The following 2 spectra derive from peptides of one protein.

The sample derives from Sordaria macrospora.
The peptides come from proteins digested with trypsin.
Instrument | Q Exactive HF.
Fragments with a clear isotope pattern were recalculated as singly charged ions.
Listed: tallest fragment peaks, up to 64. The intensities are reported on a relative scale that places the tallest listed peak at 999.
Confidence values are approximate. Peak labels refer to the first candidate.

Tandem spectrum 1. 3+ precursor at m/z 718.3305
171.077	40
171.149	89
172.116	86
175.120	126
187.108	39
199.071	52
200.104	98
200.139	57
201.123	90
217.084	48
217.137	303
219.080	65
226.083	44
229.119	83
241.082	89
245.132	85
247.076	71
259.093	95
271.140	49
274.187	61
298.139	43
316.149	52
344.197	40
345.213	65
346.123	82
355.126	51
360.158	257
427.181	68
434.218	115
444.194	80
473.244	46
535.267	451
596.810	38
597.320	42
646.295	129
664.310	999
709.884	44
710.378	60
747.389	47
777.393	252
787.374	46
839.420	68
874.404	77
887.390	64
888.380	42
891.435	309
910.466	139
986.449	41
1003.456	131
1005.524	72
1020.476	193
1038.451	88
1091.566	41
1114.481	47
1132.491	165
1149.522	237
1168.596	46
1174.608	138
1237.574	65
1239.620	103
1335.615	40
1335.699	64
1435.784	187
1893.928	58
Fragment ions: y1 175.120; y2 274.187; y3 434.218; y4 535.267; y5 664.310; y6 777.393; y7 891.435; y8 1020.476; y9 1149.522; y11 1335.615; b2 245.132; b3 360.158; b4 473.244; y5-H2O 646.295; y7-NH3 874.404; y8-NH3 1003.456; y9-NH3 1132.491; b8-H2O 887.390; b9-H2O 986.449; a2 217.137; internal SV 187.108; internal SE-H2O 199.071; internal LS 201.123; internal SE 217.084; internal ID 229.119; internal EE-H2O 241.082; internal EE 259.093; internal DLS-H2O 298.139; internal DLS 316.149; internal SEE 346.123
Peptide candidates: {"MIDLSEESVEENIETC(cam)VR": "99%"}

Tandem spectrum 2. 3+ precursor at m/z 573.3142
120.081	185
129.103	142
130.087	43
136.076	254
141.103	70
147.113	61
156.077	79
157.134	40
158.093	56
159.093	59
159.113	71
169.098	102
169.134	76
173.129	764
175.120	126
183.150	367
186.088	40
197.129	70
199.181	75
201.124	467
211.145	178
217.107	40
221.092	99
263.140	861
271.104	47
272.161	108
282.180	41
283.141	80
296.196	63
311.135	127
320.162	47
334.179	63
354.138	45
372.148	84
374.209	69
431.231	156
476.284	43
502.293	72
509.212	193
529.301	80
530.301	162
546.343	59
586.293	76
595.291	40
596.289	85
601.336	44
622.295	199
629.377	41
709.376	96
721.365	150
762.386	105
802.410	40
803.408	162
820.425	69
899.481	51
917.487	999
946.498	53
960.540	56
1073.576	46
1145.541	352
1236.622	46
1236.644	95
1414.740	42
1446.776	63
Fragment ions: y1 156.077; y2 271.104; y3 372.148; y4 509.212; y5 622.295; y6 721.365; y7 820.425; y8 917.487; y10 1073.576; y11 1236.644; y13 1446.776; b2 201.124; b3 272.161; y3-H2O 354.138; y8-H2O 899.481; a2 173.129; internal AP-CO 141.103; internal AP 169.098; internal VP-CO 169.134; internal PI-CO 183.150; internal VP 197.129; internal PI 211.145; internal YG 221.092; internal IAP 282.180; internal VPV 296.196; internal YGV 320.162; internal IYG 334.179; internal PIY 374.209; internal PIYG 431.231; internal PIYGV 530.301; internal PVVLH 546.343; Y immonium 136.076
Peptide candidates: {"SIAPIYGVPVVLHTDH": "99%"}

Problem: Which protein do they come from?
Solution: Fructose-bisphosphate aldolase (SMACR_08213, A0A8S8ZDL3).

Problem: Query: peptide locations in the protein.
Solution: SIAPIYGVPVVLHTDH (98-113), MIDLSEESVEENIETCVR (145-162).

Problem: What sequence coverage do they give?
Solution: 9%, that is 34 of 362 residues.